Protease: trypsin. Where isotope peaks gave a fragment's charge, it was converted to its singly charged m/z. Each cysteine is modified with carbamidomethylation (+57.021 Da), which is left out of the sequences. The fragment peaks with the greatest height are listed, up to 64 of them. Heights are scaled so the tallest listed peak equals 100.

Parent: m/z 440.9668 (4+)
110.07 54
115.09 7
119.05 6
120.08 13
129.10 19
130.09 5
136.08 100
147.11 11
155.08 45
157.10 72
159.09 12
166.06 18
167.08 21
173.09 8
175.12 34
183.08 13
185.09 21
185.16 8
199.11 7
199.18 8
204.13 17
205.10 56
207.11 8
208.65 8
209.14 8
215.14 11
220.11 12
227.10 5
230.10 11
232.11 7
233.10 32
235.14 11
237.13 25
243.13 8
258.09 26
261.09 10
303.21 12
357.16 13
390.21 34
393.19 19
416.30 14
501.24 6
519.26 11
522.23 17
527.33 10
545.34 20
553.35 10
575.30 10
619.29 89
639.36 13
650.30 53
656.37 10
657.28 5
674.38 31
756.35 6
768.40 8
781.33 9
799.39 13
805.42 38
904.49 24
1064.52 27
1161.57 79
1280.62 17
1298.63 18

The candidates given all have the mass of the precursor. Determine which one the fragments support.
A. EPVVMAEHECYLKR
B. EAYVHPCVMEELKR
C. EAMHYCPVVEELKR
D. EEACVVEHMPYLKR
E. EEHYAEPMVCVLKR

Answer: B, EAYVHPCVMEELKR. Matched b and y ions: 6 for A, 11 for B, 6 for C, 4 for D and 4 for E.

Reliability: very high, 99%
Fragment annotation:
110.07  immonium H
136.08  immonium Y
173.09  a2
175.12  y1
183.08  b2-H2O
208.65  y3^2+
303.21  y2
357.16  int. PCV
416.30  y3
527.33  y4-H2O
545.34  y4
656.37  y5-H2O
674.38  y5
805.42  y6
904.49  y7
1064.52  y8
1161.57  y9
1280.62  y10-H2O
1298.63  y10